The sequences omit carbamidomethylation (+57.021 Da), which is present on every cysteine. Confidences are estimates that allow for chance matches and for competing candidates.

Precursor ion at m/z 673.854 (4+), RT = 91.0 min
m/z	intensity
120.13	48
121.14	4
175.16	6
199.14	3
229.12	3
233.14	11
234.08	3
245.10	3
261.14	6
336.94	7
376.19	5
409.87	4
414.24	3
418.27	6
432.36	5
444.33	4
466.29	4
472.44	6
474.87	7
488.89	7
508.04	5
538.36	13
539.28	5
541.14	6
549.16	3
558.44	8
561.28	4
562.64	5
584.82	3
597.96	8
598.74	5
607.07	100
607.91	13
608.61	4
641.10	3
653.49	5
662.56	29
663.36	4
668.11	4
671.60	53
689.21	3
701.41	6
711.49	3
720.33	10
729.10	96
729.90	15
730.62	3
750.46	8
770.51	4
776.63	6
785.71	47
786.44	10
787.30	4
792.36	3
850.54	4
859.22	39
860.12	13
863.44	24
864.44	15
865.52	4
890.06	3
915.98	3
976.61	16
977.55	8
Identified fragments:
175.16 → y1
558.44 → y10^2
607.07 → y11^2
671.60 → y12^2
729.10 → y13^2
785.71 → y14^2
859.22 → y15^2
538.36 → b5
750.46 → b7
863.44 → b8
976.61 → b9
770.51 → y6-NH3
662.56 → y12-H2O^2
120.13 → F immonium
539.28 → b5 isotope
864.44 → b8 isotope
977.55 → b9 isotope
Plausible peptides:
#1 ALSHEPDLLFLDEPTAGVDVELRR 99%
Modified residues: none; Intensity explained: 67%; Residues whose order the peaks leave open: A1-E5, P6-D7, T15-R23

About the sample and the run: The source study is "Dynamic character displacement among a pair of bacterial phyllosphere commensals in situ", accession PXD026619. Organisms in this study: Rhizobium sp. Leaf68 and Sphingomonas sp. Leaf257. The proteins had been digested by trypsin. Measured on Orbitrap Fusion (HCD). Fragment tolerance: 0.5 m/z.